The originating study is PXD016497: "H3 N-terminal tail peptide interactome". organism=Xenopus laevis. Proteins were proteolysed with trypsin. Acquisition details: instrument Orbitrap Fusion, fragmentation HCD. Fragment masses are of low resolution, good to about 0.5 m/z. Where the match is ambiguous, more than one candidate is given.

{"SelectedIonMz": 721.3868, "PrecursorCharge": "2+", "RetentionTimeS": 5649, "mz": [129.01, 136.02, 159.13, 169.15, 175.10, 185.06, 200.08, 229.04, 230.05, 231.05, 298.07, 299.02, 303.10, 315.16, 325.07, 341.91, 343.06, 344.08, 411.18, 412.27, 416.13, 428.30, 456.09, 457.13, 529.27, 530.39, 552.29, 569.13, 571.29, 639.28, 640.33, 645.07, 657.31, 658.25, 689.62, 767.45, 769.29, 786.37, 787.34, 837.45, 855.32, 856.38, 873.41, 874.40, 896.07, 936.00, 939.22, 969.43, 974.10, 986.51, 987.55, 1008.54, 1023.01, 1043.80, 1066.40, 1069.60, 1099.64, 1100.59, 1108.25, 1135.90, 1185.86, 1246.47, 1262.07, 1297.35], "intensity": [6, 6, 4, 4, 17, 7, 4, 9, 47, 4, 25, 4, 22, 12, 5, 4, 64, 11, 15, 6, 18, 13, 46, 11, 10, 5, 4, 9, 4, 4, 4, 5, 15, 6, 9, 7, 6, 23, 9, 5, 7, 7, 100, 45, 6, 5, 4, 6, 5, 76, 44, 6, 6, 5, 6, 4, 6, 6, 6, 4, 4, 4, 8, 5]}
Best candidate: [+42.0106]-ADNLLSEQLLQR (very strong)
Share of listed intensity explained: 68%
Observed mass: 1440.759 Da
Fragment matches: 175.10 -> y1, 229.04 -> b2, 303.10 -> y2, 315.16 -> a3, 325.07 -> b3-H2O, 343.06 -> b3, 416.13 -> y3, 456.09 -> b4, 457.13 -> b4 13C, 529.27 -> y4, 552.29 -> b5-NH3, 569.13 -> b5, 657.31 -> y5, 658.25 -> y5 13C, 769.29 -> y6-NH3, 786.37 -> y6, 787.34 -> y6 13C, 855.32 -> y7-H2O, 856.38 -> y7-NH3, 873.41 -> y7, 874.40 -> y7 13C, 969.43 -> y8-NH3, 986.51 -> y8, 987.55 -> y8 13C, 1008.54 -> b9-H2O, 1099.64 -> y9, 1100.59 -> y9 13C